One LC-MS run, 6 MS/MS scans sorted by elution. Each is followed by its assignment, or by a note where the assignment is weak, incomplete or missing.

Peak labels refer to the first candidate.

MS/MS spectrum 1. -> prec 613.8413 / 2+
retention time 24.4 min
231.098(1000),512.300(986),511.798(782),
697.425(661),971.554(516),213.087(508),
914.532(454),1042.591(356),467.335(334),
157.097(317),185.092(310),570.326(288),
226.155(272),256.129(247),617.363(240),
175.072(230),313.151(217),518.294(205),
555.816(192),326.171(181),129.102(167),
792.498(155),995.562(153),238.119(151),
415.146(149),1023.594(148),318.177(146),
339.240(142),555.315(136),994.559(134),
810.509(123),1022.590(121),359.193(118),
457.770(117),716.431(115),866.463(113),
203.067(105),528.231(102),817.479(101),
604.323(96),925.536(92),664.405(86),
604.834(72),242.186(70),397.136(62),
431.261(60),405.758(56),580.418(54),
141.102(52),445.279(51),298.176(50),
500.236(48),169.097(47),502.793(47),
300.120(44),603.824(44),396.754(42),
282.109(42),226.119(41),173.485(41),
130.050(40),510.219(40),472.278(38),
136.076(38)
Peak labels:
mz,ion
318.177,y4
431.261,y5 +I
518.294,y6 +S
617.363,y7 +V
716.431,y8 +V
817.479,y9 +T
914.532,y10 +P
457.770,y10++
971.554,y11 +G
1042.591,y12 +A
570.326,y13++ +P
185.092,b2 +SP
256.129,b3 +A
313.151,b4 +G
129.102,y1-H2O
238.119,b3-H2O
157.097,a2
604.834,precursor-H2O++
226.119,int. PAG
298.176,int. PTV
Call: SPAGPTVVSIGGGK
Confidence: confident, 99%
Matched intensity: 34%

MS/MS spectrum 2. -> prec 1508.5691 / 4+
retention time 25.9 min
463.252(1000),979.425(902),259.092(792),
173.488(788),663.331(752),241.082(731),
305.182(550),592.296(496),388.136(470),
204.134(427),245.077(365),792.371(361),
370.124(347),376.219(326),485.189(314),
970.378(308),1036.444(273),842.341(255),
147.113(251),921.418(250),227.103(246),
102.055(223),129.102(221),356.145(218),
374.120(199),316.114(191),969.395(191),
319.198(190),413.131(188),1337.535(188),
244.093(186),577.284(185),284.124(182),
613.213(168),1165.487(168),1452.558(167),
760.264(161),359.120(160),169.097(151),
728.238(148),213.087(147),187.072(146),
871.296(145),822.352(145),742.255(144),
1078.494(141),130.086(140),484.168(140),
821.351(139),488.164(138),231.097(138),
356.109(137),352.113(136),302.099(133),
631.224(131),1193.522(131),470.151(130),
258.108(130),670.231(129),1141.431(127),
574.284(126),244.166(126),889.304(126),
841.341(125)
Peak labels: no assignments
Call: unidentified

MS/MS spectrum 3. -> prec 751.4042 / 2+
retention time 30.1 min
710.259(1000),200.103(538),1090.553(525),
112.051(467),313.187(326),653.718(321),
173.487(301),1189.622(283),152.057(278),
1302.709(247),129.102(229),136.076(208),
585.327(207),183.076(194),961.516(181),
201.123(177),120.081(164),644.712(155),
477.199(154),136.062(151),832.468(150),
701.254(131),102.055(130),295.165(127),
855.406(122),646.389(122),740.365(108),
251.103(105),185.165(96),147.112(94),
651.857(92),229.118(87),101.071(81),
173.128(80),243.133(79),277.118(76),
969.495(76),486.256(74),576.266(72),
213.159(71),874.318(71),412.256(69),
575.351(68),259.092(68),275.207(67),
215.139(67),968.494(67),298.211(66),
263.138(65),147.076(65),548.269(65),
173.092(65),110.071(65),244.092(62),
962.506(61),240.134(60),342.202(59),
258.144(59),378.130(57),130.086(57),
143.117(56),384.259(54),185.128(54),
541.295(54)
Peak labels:
mz,ion
147.112,y1 +K
275.207,y2 +K
575.351,y5 +NSV
646.389,y6 +A
832.468,y7 +W
961.516,y8 +E
1090.553,y9 +E
1189.622,y10 +V
1302.709,y11 +L
651.857,y11++
200.103,b2 +AQ
313.187,b3 +L
412.256,b4 +V
541.295,b5 +E
129.102,y1-H2O
130.086,y1-NH3
183.076,b2-NH3
384.259,a4
342.202,int. LVE
101.071,immonium Q
102.055,immonium E
Call: AQLVEEWANSVKK
Confidence: confident, 99%
Matched intensity: 38%

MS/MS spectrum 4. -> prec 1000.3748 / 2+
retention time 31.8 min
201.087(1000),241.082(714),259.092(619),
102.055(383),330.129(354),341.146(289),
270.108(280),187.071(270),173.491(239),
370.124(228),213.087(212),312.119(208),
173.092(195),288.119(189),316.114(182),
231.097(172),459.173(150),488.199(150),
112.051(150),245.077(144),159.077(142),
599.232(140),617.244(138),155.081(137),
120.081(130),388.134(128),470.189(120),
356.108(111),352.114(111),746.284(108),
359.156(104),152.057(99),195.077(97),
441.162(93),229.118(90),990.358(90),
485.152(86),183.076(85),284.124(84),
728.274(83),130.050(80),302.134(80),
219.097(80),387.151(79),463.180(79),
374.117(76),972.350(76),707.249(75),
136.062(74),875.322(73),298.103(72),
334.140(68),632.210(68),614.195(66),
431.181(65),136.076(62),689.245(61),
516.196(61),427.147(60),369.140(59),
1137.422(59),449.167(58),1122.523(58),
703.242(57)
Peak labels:
mz,ion
245.077,b2 +ED
316.114,b3 +A
387.151,b4 +A
516.196,b5 +E
298.103,b3-H2O
369.140,b4-H2O
102.055,a1
288.119,a3
359.156,a4
488.199,a5
Call: EDAAELDDDSEDSC[Carbamidomethyl]C[Carbamidomethyl]LR
Confidence: unlikely, 35%
Alternatives: another sequence or form [likely, 65%]

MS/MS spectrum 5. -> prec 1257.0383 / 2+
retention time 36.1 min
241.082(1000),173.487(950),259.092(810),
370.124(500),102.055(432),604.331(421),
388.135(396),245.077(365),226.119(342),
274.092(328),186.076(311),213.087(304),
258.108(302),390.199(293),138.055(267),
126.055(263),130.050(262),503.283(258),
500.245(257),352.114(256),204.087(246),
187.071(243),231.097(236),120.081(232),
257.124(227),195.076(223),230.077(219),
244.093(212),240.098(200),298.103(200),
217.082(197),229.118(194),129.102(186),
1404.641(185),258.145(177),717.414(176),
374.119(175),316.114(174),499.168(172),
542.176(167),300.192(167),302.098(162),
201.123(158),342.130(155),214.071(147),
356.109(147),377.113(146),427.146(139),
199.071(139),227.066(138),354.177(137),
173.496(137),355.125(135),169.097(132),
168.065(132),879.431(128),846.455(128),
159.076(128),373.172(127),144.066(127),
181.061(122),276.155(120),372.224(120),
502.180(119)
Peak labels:
mz,ion
276.155,y2 +EK
390.199,y3 +N
503.283,y4 +L
604.331,y5 +T
717.414,y6 +L
846.455,y7 +E
1404.641,y12
230.077,b2 +DN
377.113,b3 +M[Oxidation]
129.102,y1-H2O
258.145,y2-H2O
373.172,y3-NH3
102.055,immonium E
120.081,immonium F
Call: DNM[Oxidation]NDNFLEGEEENELTLNEK
Confidence: probable, 90%
Matched intensity: 20%

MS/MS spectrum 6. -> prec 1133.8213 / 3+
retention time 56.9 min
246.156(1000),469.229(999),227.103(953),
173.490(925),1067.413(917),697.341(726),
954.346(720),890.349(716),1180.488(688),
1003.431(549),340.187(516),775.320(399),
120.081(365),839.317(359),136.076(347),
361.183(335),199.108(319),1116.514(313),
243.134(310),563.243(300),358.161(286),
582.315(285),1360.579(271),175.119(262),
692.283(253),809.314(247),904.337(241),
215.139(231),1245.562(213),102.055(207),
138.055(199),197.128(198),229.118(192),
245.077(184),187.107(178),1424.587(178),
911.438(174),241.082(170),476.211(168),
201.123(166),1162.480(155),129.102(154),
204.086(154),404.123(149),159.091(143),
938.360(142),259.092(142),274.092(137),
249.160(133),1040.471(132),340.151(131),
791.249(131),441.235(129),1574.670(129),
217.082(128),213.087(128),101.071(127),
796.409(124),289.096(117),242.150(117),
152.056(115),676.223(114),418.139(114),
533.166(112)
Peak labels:
mz,ion
175.119,y1 +R
246.156,y2 +A
361.183,y3 +D
476.211,y4 +D
563.243,y5 +S
692.283,y6 +E
839.317,y7 +M[Oxidation]
954.346,y8 +D
1424.587,y12
1003.431,y25+++
809.314,b6
938.360,b7 +E
1180.488,b9 +EI
775.320,y7-CH4SO
890.349,y8-CH4SO
1116.514,y10-CH4SO
1245.562,y11-CH4SO
1360.579,y12-CH4SO
1162.480,b9-H2O
249.160,a2
340.151,int. EID-H2O
340.187,int. EIP
358.161,int. EID
404.123,int. DC[Carbamidomethyl]Q
418.139,int. C[Carbamidomethyl]QE
469.229,int. EEIP
533.166,int. DC[Carbamidomethyl]QE
582.315,int. PELEI
697.341,int. PELEID
101.071,immonium Q
102.055,immonium E
136.076,immonium Y
Call: LYDC[Carbamidomethyl]QEEEIPELEIDVDELLDM[Oxidation]ESDDAR
Confidence: confident, 99%
Matched intensity: 59%

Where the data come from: Sample species: Homo sapiens. The study maps GalNAc-type O-glycosylation and glycosaminoglycan (GAG) attachment sites on neuronal proteins. These runs analyse GAG-glycopeptides from the secretome of wild-type SH-SY5Y neuroblastoma cells, used to identify GAG attachment sites, for example on Chromogranin A. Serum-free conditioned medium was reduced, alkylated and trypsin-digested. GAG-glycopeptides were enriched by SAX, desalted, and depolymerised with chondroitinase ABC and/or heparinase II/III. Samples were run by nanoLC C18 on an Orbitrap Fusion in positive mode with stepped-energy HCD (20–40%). The proteins were cleaved with trypsin. Measured on Orbitrap Fusion (HCD).